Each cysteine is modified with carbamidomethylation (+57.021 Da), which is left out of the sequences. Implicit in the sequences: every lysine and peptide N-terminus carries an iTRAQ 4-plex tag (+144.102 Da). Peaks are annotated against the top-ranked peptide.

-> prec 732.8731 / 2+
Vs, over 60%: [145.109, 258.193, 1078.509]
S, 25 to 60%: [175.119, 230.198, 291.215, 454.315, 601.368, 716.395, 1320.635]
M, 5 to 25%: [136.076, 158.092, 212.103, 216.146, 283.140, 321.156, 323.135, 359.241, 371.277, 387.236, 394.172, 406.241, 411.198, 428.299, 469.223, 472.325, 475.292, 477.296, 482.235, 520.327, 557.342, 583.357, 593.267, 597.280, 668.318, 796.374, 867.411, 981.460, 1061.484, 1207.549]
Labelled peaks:
imm. Y 136.076
whole tag 145.109
y1-NH3 158.092
y1 175.119
int. PN 212.103
a1 230.198
b1 258.193
int. PNA 283.140
y2-NH3 321.156
a2 359.241
b2 387.236
int. PNAQ 411.198
y3 469.223
int. PNAQA 482.235
y4 597.280
y5 668.318
y6 796.374
y7 867.411
y8 981.460
y9-NH3 1061.484
y9 1078.509
y10 1207.549
Peptide: LEPNAQAQMYR
Estimated confidence: 0.99
Other possibilities: none
Chemical formula: C60[13C]3H101N18[15N]O19S | Theoretical neutral mass: 1463.7313 Da | Error: +0.2 ppm | Matched intensity: 64% | Cleavages seen: 9 of 10 | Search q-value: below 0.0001 | Protein: AP-2 complex subunit alpha-1 (Ap2a1, P17426) | Position in protein: 945-955 | Taxon: Mus musculus

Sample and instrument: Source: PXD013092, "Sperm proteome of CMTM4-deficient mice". This one is from Mus musculus. Sample conditions: material: sperm; itraq mix: Cmtm4 knockout and wild type. Cleaved with trypsin. The data come from Q Exactive.